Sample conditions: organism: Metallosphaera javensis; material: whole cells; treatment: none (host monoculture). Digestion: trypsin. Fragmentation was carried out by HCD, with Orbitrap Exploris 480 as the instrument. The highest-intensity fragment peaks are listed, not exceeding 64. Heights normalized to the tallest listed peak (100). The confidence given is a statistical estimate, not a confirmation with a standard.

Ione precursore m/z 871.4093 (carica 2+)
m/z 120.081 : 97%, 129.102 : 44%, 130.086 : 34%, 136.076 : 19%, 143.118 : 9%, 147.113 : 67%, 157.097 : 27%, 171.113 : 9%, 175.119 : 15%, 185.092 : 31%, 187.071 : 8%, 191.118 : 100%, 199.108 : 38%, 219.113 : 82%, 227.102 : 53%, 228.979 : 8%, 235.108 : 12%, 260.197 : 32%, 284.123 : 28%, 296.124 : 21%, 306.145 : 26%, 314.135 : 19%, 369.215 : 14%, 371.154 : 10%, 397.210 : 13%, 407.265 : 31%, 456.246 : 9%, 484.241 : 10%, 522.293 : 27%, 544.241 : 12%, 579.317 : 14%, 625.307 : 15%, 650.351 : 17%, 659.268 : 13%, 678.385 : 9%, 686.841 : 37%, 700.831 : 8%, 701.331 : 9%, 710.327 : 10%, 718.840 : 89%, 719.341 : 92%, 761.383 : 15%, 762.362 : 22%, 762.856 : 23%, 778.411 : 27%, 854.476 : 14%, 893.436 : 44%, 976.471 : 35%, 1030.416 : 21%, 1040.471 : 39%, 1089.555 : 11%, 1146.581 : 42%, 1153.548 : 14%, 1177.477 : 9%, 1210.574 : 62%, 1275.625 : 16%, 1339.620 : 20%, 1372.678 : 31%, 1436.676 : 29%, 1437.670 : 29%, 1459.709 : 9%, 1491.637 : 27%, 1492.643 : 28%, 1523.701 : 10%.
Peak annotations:
m/z 147.113: y(1)+ +K
m/z 260.197: y(2)+ +L
m/z 407.265: y(3)+ +F
m/z 522.293: y(4)+ +D
m/z 650.351: y(5)+ +Q
m/z 778.411: y(6)+ +Q
m/z 893.436: y(7)+ +D
m/z 1040.471: y(8)+ +M(ox)
m/z 1153.548: y(9)+ +L
m/z 1210.574: y(10)+ +G
m/z 1339.620: y(11)+ +E
m/z 1436.676: y(12)+ +P
m/z 718.840: y(12)++
m/z 1523.701: y(13)+ +S
m/z 762.362: y(13)++
m/z 219.113: b(2)+ +AF
m/z 306.145: b(3)+ +S
m/z 129.102: y(1)-H2O+
m/z 130.086: y(1)-NH3+
m/z 761.383: y(6)-NH3+
m/z 976.471: y(8)-CH4SO+
m/z 1089.555: y(9)-CH4SO+
m/z 1146.581: y(10)-CH4SO+
m/z 1275.625: y(11)-CH4SO+
m/z 1372.678: y(12)-CH4SO+
m/z 686.841: y(12)-CH4SO++
m/z 710.327: y(12)-NH3++
m/z 1459.709: y(13)-CH4SO+
m/z 191.118: a(2)+
m/z 143.118: GL-CO internal
m/z 157.097: SP-CO internal
m/z 171.113: GL internal
m/z 185.092: SP internal
m/z 187.071: EG internal
m/z 199.108: PE-CO internal
m/z 227.102: PE internal
m/z 235.108: FS internal
m/z 284.123: PEG internal
m/z 296.124: SPE-H2O internal
m/z 314.135: SPE internal
m/z 371.154: SPEG internal
m/z 397.210: PEGL internal
m/z 544.241: PEGLM(ox) internal
m/z 659.268: PEGLM(ox)D internal
m/z 120.081: imm. F
m/z 719.341: y(12)++ 13C
m/z 1437.670: y(12)+ 13C
Suggested sequence: AFSPEGLM(ox)DQQDFLK 99%
Modifications: oxidation on M8
Chemical formula: C77H116N18O26S
Calculated monoisotopic mass: 1740.8029 Da
Precursor mass error: +0.7 ppm
Share of listed intensity explained: 86%
Bond coverage: 13 of 14
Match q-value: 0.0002
Precursor neutral mass: 1740.804 Da
Order not fixed by the main ion series: A1-F2